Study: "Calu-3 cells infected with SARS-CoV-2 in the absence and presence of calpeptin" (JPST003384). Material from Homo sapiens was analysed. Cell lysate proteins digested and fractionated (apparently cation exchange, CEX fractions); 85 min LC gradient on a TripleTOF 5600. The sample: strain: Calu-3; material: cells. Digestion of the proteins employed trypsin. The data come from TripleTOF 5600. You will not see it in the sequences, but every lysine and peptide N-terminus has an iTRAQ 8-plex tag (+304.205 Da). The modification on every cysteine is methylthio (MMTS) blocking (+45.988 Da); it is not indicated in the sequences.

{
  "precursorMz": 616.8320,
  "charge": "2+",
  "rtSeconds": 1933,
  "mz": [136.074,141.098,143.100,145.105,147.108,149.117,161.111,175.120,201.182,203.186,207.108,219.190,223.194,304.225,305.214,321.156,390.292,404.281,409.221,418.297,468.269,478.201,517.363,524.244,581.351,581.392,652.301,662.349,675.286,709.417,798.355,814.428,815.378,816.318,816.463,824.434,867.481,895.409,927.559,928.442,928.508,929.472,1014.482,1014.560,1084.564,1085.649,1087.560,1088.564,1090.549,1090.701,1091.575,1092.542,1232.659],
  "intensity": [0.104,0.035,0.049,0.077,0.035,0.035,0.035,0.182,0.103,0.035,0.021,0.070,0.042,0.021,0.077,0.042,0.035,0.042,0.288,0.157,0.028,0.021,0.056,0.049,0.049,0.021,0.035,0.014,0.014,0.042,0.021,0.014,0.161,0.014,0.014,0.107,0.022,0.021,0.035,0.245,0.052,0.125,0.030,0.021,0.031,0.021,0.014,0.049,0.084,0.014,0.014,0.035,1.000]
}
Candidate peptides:
#1 IYQDAYR 95%
Modifications: only the fixed ones
Elemental formula: C49[13C]7H85N14[15N]O16
Theoretical neutral mass: 1231.6504 Da
Share of listed intensity explained: 58%
Taxon: Homo sapiens
Measured neutral mass: 1231.649 Da
Residues whose order the peaks leave open: A5-Y6
Ion assignments:
immonium Y	136.074
y1	175.120
tag ion	305.214
y2-NH3	321.156
y3	409.221
b1	418.297
y4	524.244
b2	581.351
y5	652.301
b3	709.417
y6-NH3	798.355
y6	815.378
b4	824.434
prec	1232.659